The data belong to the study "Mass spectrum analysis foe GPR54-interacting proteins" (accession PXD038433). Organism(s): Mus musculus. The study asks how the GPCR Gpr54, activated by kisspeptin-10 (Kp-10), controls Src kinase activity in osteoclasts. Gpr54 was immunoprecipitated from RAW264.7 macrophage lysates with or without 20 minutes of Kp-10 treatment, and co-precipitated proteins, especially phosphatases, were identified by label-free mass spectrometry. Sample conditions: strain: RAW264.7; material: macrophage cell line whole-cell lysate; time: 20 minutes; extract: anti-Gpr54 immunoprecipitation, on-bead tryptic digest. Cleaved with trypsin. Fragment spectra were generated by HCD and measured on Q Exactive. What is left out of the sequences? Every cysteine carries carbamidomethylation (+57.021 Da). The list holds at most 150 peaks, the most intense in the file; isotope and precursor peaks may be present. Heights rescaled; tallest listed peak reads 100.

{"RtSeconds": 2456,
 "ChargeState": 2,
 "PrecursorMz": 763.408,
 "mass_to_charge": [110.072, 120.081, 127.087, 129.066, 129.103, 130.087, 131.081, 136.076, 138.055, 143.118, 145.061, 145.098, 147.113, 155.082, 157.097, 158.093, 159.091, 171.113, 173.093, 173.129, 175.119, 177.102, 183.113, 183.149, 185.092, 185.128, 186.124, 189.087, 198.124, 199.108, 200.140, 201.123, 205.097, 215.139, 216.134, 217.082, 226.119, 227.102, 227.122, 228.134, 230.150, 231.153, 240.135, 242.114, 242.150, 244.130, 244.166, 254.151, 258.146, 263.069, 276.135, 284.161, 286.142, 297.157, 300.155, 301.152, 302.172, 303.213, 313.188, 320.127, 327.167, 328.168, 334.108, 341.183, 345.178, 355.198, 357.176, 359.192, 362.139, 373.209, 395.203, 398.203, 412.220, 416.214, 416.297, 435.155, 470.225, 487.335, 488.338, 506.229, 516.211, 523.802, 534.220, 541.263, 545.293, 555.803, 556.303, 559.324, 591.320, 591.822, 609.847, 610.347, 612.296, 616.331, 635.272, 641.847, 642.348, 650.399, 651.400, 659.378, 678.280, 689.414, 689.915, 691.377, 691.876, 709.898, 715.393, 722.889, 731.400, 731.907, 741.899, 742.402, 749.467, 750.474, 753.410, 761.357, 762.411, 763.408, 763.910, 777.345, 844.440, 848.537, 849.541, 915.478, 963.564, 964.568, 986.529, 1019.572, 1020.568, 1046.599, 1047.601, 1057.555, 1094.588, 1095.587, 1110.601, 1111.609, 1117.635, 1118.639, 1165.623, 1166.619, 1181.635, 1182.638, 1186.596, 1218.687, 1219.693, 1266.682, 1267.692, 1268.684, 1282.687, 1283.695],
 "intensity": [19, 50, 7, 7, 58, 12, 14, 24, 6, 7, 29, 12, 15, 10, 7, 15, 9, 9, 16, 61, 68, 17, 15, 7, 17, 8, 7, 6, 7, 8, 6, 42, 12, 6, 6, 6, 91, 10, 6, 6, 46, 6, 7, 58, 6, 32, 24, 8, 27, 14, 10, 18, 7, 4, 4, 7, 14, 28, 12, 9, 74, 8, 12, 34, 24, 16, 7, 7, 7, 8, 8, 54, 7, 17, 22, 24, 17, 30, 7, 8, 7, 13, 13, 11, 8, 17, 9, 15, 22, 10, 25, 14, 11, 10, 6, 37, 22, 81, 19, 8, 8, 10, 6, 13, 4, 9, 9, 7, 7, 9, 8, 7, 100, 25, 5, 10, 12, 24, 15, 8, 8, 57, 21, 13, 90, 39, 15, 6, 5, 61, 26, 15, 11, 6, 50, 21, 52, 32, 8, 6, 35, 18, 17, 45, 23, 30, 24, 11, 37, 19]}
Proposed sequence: (carb)-TVTAM(ox)DVVYALKR [probable]
Molecular formula: C66H112N18O21S
Theoretical neutral mass: 1524.7970 Da
Stretches of unproven order: none
Assignments: imm. Y (136.08) | b1 (145.06) | int TA-CO (145.10) | int TA-H2O (155.08) | y1-NH3 (158.09) | int TA (173.09) | int VT-CO (173.13) | y1 (175.12) | int VT-H2O (183.11) | int AL (185.13) | int VT (201.12) | a2 (216.13) | b2-H2O (226.12) | b2-H2O M+1 (227.12) | b2 (244.13) | int M(ox)D (263.07) | y2 (303.21) | int TAM(ox) (320.13) | b3-H2O (327.17) | b3-H2O M+1 (328.17) | int AM(ox)D (334.11) | b3 (345.18) | int M(ox)DV (362.14) | b4-H2O (398.20) | b4 (416.21) | y3 (416.30) | int TAM(ox)D (435.16) | y4 (487.34) | y4 M+1 (488.34) | y9-CH4SO(2+) (523.80) | y9(2+) (555.80) | y9(2+) M+1 (556.30) | y10-CH4SO(2+) (559.32) | y10(2+) (591.32) | y10(2+) M+1 (591.82) | y11-CH4SO(2+) (609.85) | y11-CH4SO(2+) M+1 (610.35) | y11(2+) (641.85) | y11(2+) M+1 (642.35) | y5 (650.40) | y5 M+1 (651.40) | y12-CH4SO(2+) (659.38) | b6 (678.28) | y12(2+) (691.38) | y12(2+) M+1 (691.88) | y6 (749.47) | y6 M+1 (750.47) | precursor(2+) (763.41) | precursor(2+) M+1 (763.91) | b7 (777.35) | y7 (848.54) | y7 M+1 (849.54) | y8 (963.56) | y8 M+1 (964.57) | y9-CH4SO (1046.60) | y9-CH4SO M+1 (1047.60) | y9 (1110.60) | y9 M+1 (1111.61) | y10-CH4SO (1117.64) | y10-CH4SO M+1 (1118.64) | y10 (1181.64) | y10 M+1 (1182.64) | y11-CH4SO (1218.69) | y11-CH4SO M+1 (1219.69) | y11 (1282.69) | y11 M+1 (1283.70)